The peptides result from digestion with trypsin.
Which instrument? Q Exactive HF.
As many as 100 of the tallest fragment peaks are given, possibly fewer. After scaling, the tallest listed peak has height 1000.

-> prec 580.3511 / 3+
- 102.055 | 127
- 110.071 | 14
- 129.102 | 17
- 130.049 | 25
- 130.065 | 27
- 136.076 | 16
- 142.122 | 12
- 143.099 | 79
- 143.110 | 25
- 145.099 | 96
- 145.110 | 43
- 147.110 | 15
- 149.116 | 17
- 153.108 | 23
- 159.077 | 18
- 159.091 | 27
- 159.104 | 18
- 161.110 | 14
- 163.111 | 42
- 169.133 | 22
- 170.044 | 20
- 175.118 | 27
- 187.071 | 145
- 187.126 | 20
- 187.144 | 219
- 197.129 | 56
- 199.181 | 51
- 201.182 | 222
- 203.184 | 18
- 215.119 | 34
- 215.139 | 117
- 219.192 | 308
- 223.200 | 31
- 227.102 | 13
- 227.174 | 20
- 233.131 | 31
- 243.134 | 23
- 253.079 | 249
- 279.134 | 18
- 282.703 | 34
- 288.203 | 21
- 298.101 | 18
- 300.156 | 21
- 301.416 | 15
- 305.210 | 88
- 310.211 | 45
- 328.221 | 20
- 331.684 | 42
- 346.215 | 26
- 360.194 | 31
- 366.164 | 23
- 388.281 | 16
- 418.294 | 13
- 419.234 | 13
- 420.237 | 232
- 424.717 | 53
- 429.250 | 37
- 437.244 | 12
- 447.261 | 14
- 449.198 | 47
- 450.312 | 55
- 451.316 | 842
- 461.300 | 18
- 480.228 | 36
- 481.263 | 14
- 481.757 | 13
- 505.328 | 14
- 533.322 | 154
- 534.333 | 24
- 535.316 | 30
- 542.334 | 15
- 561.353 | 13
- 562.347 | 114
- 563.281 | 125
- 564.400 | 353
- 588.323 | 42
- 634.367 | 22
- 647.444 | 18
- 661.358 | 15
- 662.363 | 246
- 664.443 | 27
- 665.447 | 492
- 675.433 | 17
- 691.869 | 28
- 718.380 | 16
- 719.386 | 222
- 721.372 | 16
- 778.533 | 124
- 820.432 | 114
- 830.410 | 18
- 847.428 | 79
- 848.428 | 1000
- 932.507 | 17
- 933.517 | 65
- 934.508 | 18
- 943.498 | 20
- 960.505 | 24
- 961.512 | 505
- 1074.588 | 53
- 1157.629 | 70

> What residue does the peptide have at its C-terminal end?
Lysine (K)

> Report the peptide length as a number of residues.
10 residues long.

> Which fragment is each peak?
[(102.06, "immonium E"), (159.08, "EG-CO internal"), (187.07, "EG internal"), (187.14, "IT-CO internal"), (197.13, "IT-H2O internal"), (199.18, "LI-CO internal"), (215.14, "IT internal"), (227.17, "LI internal"), (243.13, "LE internal"), (282.70, "y2++"), (300.16, "LEG internal"), (305.21, "cleaved tag"), (310.21, "LIT-H2O internal"), (328.22, "LIT internal"), (420.24, "b1"), (451.32, "y1"), (505.33, "a2"), (533.32, "b2"), (564.40, "y2"), (634.37, "a3"), (647.44, "y3-H2O"), (662.36, "b3"), (665.45, "y3"), (719.39, "b4"), (778.53, "y4"), (820.43, "a5"), (830.41, "b5-H2O"), (848.43, "b5"), (933.52, "a6"), (943.50, "b6-H2O"), (961.51, "b6"), (1074.59, "b7"), (1157.63, "b8-H2O")]

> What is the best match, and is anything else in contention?
(itraq8)-DLEGELITLK(itraq8)
Confidence in the match: high

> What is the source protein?
Putative thioredoxin-like protein 1 (C7M84_016250, A0A3R7QFF7), residues 109 to 118.

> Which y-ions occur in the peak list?
y1, y2, y3 and y4.